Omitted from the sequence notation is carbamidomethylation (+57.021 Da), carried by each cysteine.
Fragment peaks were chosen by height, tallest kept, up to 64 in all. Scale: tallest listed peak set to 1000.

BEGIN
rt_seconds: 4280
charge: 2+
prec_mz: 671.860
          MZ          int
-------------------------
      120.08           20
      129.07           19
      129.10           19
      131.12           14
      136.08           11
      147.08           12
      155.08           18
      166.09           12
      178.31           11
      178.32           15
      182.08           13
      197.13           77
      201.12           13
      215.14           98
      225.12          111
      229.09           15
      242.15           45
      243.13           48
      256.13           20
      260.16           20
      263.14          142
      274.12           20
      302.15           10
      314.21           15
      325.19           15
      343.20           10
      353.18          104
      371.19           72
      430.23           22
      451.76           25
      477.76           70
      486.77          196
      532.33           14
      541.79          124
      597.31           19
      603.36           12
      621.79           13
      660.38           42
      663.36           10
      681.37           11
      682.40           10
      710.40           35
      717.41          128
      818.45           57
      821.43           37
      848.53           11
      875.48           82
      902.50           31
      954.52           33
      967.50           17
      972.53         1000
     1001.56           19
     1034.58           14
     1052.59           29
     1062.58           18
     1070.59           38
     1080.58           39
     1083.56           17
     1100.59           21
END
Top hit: ELQPGTGGARIPF
Est. probability: 99%
Formula: C60H95N17O18; Monoisotopic mass: 1341.7041 Da; Explained intensity: 82%; Cleavages seen: 11 of 12; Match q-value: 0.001
Peak assignments: 120.08 imm. F; 129.07 int(GA); 155.08 int(PG); 166.09 y1; 215.14 a2; 225.12 b2-H2O; 242.15 int(LQ); 243.13 b2; 256.13 int(PGT); 263.14 y2; 343.20 a3; 353.18 b3-H2O; 371.19 b3; 477.76 y10-H2O(2+); 486.77 y10(2+); 532.33 y4; 541.79 y11-H2O(2+); 603.36 y5; 660.38 y6; 717.41 y7; 818.45 y8; 875.48 y9; 954.52 y10-H2O; 967.50 b10; 972.53 y10; 1052.59 a11; 1062.58 b11-H2O; 1080.58 b11; 1083.56 y11-NH3; 1100.59 y11

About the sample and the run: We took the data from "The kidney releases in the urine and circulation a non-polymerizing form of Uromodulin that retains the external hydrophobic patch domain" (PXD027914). Sample origin: Homo sapiens. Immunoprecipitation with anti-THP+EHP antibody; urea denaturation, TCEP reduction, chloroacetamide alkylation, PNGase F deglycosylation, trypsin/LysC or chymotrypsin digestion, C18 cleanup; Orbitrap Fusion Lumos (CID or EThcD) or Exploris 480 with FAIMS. Sample conditions: method: Orbitrap Fusion Lumos, chymotrypsin digest, EThcD. Protein cleavage by chymotrypsin. Ions fragmented via HCD.